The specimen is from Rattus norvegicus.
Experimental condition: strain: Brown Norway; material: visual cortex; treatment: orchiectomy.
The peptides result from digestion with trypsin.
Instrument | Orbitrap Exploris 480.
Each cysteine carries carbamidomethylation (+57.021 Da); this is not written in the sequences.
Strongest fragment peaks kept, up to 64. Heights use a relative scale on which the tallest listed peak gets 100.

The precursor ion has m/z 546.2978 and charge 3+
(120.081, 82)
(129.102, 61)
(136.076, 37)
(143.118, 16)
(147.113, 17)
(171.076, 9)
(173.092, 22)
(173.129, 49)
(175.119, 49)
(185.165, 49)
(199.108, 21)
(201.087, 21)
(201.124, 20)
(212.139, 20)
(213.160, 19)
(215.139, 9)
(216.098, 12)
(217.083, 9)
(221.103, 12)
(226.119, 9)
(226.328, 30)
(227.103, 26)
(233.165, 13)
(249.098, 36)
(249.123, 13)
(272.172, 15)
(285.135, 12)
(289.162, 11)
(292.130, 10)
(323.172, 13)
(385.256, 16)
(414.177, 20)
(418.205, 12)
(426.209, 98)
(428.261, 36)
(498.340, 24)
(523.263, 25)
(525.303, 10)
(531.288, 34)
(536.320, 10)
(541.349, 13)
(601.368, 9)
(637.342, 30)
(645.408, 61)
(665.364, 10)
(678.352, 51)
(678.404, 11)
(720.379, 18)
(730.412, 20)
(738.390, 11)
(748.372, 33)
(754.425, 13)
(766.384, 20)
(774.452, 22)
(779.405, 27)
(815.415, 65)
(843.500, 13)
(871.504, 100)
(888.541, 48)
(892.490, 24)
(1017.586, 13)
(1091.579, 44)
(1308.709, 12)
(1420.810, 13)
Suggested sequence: ESARPPQPEFLLPR [secure, 99%]
Theoretical neutral mass: 1635.8733 Da; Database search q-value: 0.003; From protein: Caytaxin (Atcay, Q1M168); Taxon: Rattus norvegicus; Observed mass: 1635.872 Da; Order not fixed by the main ion series: A3-Q7
Annotated peaks: {"y7": 871.504, "b4-H2O": 426.209, "F immonium": 120.081, "y5": 645.408, "y1": 175.119, "b7-H2O": 748.372, "b5-H2O": 523.263, "y4": 498.340, "y6": 774.452, "b7": 766.384, "y3": 385.256, "y2": 272.172, "internal PPQ": 323.172, "y12": 1420.810, "y13++": 754.425, "a7": 738.390, "b2": 217.083}
Probable co-eluting peptide: AELNEFLTR, 2+, precursor 546.79. Ions: b2 201.087, y4 536.320, y5 665.364, y6 779.405, y7 892.490